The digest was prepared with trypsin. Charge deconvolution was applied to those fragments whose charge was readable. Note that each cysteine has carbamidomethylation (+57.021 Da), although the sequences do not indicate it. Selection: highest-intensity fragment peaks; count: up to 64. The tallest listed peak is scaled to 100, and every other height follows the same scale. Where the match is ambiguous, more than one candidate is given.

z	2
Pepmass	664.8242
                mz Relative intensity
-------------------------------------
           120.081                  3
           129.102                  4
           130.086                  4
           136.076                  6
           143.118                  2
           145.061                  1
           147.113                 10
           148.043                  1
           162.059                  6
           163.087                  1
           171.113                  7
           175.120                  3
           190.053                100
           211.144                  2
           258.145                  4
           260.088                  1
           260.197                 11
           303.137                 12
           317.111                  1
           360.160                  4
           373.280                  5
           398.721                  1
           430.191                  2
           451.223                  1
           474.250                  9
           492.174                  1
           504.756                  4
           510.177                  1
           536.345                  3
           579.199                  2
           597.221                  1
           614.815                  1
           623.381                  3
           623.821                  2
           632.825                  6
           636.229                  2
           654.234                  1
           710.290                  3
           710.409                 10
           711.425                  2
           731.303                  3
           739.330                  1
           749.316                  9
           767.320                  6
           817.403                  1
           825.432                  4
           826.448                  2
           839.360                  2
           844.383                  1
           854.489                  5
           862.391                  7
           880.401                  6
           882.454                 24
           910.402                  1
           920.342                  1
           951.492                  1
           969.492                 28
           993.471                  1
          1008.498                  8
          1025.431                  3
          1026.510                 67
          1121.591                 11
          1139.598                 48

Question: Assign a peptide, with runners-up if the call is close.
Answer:
* (+42.01)-M(+15.99)LGSGDSSYIIK (prob. 99%)

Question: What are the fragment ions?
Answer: [(129.10, "y1-H2O"), (130.09, "y1-NH3"), (136.08, "immonium Y"), (143.12, "internal LG-CO"), (145.06, "internal GS"), (147.11, "y1"), (162.06, "a1"), (171.11, "internal LG"), (190.05, "b1"), (258.15, "internal LGS"), (260.09, "internal SGD"), (260.20, "y2"), (303.14, "b2"), (317.11, "internal GSGD"), (360.16, "b3"), (373.28, "y3"), (504.76, "y10-H2O++"), (536.35, "y4"), (623.38, "y5"), (632.83, "prec-CH4SO++"), (710.41, "y6"), (825.43, "y7"), (882.45, "y8"), (969.49, "y9"), (1008.50, "y10-H2O"), (1026.51, "y10"), (1121.59, "y11-H2O"), (1139.60, "y11")]

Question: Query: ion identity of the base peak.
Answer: It is b1 at m/z 190.053: the first residue (M), charge 1+.

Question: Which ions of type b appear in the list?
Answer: b1, b2 and b3.

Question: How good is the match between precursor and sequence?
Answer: From the calculated m/z, 664.8238, an error of +0.7 ppm follows.

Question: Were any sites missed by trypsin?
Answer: No site was missed.